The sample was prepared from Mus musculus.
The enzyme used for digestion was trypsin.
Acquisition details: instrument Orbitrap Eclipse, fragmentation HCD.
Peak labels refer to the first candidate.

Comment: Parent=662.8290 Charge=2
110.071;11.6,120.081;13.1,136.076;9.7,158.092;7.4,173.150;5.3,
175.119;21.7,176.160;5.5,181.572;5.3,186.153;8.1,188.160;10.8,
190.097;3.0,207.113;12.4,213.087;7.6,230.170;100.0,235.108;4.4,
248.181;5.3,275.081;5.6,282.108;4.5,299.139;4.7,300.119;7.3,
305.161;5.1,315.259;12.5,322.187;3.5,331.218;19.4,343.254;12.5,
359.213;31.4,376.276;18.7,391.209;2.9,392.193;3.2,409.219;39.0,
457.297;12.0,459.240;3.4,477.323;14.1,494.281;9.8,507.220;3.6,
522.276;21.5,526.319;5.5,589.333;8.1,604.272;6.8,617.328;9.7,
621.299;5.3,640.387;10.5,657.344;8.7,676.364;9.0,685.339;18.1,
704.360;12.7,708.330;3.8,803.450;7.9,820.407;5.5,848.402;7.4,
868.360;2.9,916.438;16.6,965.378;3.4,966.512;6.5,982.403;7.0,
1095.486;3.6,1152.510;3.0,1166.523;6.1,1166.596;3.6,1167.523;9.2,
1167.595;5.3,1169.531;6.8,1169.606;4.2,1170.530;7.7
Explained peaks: 175.119 y1 +R; 322.187 y2 +F; 409.219 y3 +S; 621.299 y5 +PD; 708.330 y6 +S; 868.360 y7 +C[Carbamidomethyl]; 982.403 y8 +N; 343.254 b1 +[TMT6plex]-L; 457.297 b2 +N; 617.328 b3 +C[Carbamidomethyl]; 704.360 b4 +S; 916.438 b6 +PD; 158.092 y1-NH3; 305.161 y2-NH3; 391.209 y3-H2O; 392.193 y3-NH3; 507.220 y4-NH3; 604.272 y5-NH3; 965.378 y8-NH3; 315.259 a1; 589.333 a3; 676.364 a4; 282.108 SPD-H2O internal; 300.119 SPD internal; 120.081 immonium F; 230.170 cleaved tag
Interpretation: [TMT6plex]-LNC[Carbamidomethyl]SPDSFR
Conf.: very strong
PTMs: a TMT 6/10/11-plex tag on the N-terminus and carbamidomethylation on C3; Molecular formula: C53[13C]4H90N15[15N]O18S; Error: -0.7 ppm; Intensity explained: 50%; Bond coverage: 7 of 8; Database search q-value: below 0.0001; Protein match: SEC24 homolog B, COPII coat complex component (Sec24b, Q80ZX0); Species: Mus musculus